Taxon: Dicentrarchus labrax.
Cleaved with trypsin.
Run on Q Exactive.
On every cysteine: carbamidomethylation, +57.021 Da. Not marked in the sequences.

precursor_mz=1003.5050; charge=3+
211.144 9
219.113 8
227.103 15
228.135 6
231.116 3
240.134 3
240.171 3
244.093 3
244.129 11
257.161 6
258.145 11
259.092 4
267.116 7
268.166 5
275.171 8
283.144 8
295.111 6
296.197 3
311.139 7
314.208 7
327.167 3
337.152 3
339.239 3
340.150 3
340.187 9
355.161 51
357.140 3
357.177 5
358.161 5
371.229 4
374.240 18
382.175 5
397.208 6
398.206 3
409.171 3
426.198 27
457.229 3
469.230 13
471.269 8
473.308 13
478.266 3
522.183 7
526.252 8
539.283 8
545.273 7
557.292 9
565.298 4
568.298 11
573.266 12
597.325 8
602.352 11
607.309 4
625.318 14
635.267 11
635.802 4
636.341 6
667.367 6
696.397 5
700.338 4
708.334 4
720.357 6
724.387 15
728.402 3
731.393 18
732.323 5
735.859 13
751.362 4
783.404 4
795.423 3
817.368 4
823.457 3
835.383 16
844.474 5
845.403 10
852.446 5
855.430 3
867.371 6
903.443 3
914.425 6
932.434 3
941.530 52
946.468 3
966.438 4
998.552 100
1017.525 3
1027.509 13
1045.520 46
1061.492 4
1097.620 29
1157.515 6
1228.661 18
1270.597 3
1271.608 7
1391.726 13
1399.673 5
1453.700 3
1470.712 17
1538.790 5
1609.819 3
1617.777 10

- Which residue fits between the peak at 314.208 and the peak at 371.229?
  The interval measures 57.021 and matches glycine (G), residue mass 57.021.

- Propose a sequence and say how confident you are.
  - SILGGEYDPLPEQAFYMVGPIEEVVQK, probability 99%

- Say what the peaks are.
  internal PL	211.144
internal AF	219.113
internal PE	227.103
internal VQ	228.135
internal MV	231.116
internal GGE	244.093
y2-H2O	257.161
y2-NH3	258.145
internal EE	259.092
internal YM-CO	267.116
internal GPI	268.166
y2	275.171
internal FY-CO	283.144
internal YM	295.111
b3-H2O	296.197
internal FY	311.139
b3	314.208
internal PEQ-H2O	337.152
internal EEV-H2O	340.150
internal LPE	340.187
internal PEQ	355.161
internal LGGE	357.177
internal EEV	358.161
b4	371.229
y3	374.240
internal AFY	382.175
internal GPIE	397.208
internal PEQA	426.198
internal EEVV	457.229
internal PIEE	469.230
y8^2	471.269
y4	473.308
b6-H2O	539.283
b6	557.292
internal PLPEQ	565.298
internal PIEEV	568.298
internal PEQAF	573.266
y5	602.352
internal PIEEVV	667.367
b7	720.357
y6	731.393
b8-H2O	817.368
b8	835.383
y7	844.474
b9-H2O	914.425
b9	932.434
y8	941.530
y9	998.552
a10	1017.525
b10-H2O	1027.509
b10	1045.520
y10	1097.620
y11	1228.661
b12	1271.608
y12	1391.726
b13	1399.673
b14	1470.712
y13	1538.790
y14	1609.819
b15	1617.777

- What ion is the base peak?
  Peak at m/z 998.552, assigned y9: the last 9 residues (GPIEEVVQK), charge 1+.

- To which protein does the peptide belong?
  ATP synthase subunit beta (LOC127365932, A0A8C4INV2), residues 487 to 513.

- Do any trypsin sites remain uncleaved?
  Zero.